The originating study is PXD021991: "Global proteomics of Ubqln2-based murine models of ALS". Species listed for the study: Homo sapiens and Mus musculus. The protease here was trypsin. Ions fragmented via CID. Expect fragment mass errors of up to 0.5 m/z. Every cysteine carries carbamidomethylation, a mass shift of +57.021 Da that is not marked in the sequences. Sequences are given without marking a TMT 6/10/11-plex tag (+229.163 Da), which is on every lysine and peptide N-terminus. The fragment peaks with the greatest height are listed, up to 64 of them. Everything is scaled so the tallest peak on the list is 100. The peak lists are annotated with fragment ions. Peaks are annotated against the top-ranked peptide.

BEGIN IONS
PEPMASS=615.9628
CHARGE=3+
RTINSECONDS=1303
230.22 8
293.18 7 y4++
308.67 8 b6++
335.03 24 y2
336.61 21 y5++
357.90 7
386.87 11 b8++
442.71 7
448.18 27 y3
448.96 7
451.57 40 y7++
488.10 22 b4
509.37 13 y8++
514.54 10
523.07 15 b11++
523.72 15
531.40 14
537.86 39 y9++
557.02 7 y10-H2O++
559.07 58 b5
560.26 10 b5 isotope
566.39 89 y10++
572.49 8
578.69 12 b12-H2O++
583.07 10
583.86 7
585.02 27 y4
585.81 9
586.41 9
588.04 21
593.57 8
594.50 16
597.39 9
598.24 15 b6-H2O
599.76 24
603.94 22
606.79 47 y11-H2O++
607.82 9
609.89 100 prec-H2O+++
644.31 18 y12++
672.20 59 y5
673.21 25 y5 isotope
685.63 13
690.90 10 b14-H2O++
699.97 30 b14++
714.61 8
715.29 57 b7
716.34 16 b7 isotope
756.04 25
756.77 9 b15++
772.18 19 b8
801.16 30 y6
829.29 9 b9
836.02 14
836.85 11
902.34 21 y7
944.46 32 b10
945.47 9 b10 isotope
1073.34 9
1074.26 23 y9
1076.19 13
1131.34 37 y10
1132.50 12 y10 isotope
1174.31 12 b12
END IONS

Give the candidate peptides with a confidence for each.
1) GSGGAGVGGDTESHLCR (99%)

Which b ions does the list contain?
b4, b5, b6, b7, b8, b9, b10, b11, b12, b14 and b15.

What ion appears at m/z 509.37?
m/z 509.37 represents y8++, namely the last 8 residues (DTESHLCR), charge 2+.

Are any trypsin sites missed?
Missed cleavages: none.

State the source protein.
Voltage-dependent T-type calcium channel subunit alpha (Cacna1i, E9Q7P2, Mus musculus), residues 1752 to 1768.